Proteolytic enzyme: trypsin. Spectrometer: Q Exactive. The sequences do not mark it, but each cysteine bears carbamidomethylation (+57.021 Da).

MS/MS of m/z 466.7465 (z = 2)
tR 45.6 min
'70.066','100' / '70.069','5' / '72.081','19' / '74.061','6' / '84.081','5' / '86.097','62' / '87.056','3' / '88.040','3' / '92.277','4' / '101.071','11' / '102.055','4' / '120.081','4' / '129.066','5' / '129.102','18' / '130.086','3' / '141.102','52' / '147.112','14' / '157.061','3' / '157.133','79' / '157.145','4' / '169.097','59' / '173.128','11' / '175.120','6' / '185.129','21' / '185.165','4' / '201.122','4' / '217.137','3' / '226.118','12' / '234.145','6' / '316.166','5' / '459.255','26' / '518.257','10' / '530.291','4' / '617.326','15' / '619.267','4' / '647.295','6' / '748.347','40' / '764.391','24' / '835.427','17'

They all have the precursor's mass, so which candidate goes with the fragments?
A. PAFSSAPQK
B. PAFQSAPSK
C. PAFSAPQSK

Option C: PAFSAPQSK.

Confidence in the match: 99%
Matched peaks:
imm(P) 70.066
imm(K-NH3) 84.081
imm(Q) 101.071
imm(F) 120.081
y1-H2O 129.102
y1-NH3 130.086
a2 141.102
y1 147.112
b2 169.097
internal PQ 226.118
y2 234.145
b3 316.166
y4 459.255
y5 530.291
y6 617.326
y7 764.391
y8 835.427